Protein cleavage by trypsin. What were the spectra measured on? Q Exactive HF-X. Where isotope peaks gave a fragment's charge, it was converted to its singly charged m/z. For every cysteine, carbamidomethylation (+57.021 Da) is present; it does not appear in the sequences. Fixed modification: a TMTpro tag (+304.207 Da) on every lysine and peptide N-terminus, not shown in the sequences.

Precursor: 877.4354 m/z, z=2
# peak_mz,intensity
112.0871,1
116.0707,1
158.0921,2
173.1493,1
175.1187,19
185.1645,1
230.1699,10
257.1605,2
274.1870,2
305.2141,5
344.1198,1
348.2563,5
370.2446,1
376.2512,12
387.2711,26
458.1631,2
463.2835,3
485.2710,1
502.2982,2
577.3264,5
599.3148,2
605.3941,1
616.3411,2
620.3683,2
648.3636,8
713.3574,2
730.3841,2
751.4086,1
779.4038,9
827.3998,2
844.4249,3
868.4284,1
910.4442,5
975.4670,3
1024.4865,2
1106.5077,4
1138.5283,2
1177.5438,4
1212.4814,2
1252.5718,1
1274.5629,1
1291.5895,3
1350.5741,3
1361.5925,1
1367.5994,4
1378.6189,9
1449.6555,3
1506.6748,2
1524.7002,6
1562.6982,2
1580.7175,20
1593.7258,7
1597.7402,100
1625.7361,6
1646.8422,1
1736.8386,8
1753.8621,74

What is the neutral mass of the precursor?
1752.856 Da [(m/z − 1.00728) × 2].

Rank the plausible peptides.
* ASNAMMNNNDLVR - confident, 99%

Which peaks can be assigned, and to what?
y1 175.12, y2 274.19, y3 387.27, y4 502.30, y5 616.34, y6 730.38, y7 844.42, y8 975.47, y9 1106.51, y10 1177.54, y11 1291.59, y12 1378.62, b1 376.25, b2 463.28, b3 577.33, b4 648.36, b5 779.40, b6 910.44, b7 1024.49, b8 1138.53, b9 1252.57, b10 1367.60, y1-NH3 158.09, y2-NH3 257.16, y3-NH3 370.24, y4-NH3 485.27, y5-NH3 599.31, y6-NH3 713.36, y7-NH3 827.40, y11-NH3 1274.56, y12-NH3 1361.59, b10-NH3 1350.57, a1 348.26, a4 620.37, a5 751.41, parent-H2O++ 868.43, parent 1753.86, internal NND 344.12, internal NNND 458.16, Imm-R-NH3 112.09, tag ion 305.21

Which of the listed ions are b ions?
b1, b2, b3, b4, b5, b6, b7, b8, b9 and b10.

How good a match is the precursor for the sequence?
Computed m/z 877.4359, giving -0.5 ppm error.

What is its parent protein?
Tropomodulin-1 isoform X1 (TMOD1, A0A9F2RA88), residues 327 to 339.

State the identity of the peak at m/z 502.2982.
The ion at m/z 502.2982 is y4, corresponding to the last 4 residues (DLVR), charge 1+.